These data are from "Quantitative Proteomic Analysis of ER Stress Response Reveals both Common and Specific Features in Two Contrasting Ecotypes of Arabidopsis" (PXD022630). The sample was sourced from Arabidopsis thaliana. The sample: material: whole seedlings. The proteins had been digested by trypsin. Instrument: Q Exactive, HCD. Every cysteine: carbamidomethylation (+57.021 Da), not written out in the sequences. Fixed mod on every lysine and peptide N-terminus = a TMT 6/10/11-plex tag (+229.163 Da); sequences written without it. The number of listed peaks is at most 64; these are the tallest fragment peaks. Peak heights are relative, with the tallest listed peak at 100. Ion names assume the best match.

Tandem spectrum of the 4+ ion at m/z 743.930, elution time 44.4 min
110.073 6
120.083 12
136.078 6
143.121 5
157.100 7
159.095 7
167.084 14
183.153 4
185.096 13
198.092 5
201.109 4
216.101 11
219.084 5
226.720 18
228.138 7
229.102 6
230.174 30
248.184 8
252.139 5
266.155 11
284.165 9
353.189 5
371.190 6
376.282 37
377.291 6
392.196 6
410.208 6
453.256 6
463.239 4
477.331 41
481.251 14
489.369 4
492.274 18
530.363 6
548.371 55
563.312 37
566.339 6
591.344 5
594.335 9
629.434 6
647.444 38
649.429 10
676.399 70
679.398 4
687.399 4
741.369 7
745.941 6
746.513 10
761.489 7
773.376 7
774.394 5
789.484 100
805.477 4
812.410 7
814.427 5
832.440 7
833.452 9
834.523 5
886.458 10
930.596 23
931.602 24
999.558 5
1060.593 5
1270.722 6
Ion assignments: y1 +K at 376.282, y2 +T at 477.331, y3 +A at 548.371, y4 +V at 647.444, y5 +V at 746.513, y7 +PS at 930.596, b2 +FD at 492.274, b3 +A at 563.312, b4 +I at 676.399, b5 +L at 789.484, y3-18 at 530.363, y4-18 at 629.434, a5 at 761.489, int VG at 157.100, int PS-18 at 167.084, int PS at 185.096, int SQ-18 at 198.092, int SQ at 216.101, int M(ox)A at 219.084, int AVG at 228.138, int PPG at 252.139, int PSV-18 at 266.155, int PSV at 284.165, int PPGT at 353.189, int PPGTG at 410.208, int PPGTGA at 481.251, immonium F at 120.083, whole tag at 230.174, y1 13C at 377.291, y7 13C at 931.602
Putative peptide: FDAILPPGTGAIM(ox)AVGASQPSVVATK
Confidence in the match: probable
Modifications: oxidation on M13; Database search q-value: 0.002; Measured neutral mass: 2971.691 Da; Stretches of unproven order: F1-D2, P6-Q19, P20-S21